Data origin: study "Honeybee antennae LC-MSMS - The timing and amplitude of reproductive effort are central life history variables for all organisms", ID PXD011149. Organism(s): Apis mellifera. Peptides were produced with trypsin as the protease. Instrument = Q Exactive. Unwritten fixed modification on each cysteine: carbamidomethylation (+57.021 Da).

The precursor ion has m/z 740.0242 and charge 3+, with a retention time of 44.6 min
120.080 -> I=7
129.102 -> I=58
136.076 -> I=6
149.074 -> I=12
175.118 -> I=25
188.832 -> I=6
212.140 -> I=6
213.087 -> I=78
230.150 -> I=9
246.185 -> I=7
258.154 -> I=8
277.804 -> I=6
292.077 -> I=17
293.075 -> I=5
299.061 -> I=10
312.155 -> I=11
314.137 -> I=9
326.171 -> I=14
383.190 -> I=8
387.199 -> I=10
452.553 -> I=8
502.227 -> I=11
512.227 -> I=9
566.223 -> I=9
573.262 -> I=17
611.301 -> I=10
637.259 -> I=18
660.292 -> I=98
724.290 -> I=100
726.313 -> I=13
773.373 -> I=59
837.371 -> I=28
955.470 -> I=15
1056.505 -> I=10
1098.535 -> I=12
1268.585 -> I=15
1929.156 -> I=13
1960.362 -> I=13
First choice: TKPDVAEVDTPDILSADEM(ox)R
Match probability: 0.90
Other contenders: none
Chemical formula: C92H152N24O37S; Theoretical neutral mass: 2217.0471 Da; Precursor error: +1.7 ppm; Intensity explained: 64%; Bonds covered: 9 of 19; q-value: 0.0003; Source protein: Uncharacterized protein LOC412543 isoform X1 (412543, A0A7M7R7L3); Position in protein: 67-86; Protein's organism: Apis mellifera; Order not shown by the fragments: T1-K2, P3-D9, P11-D12, D17-M19
Marked peaks: 175.12 = y1, 212.14 = b2-18, 230.15 = b2, 258.15 = y2-64, 312.16 = int PDV, 326.17 = int PDI, 383.19 = int PDVA, 387.20 = y3-64, 502.23 = y4-64, 566.22 = y4, 573.26 = y10-17^2+, 611.30 = int PDVAEV, 637.26 = y5, 660.29 = y6-64, 724.29 = y6, 773.37 = y7-64, 837.37 = y7, 955.47 = b9, 1056.51 = b10, 1098.54 = y10-64, 1268.59 = b12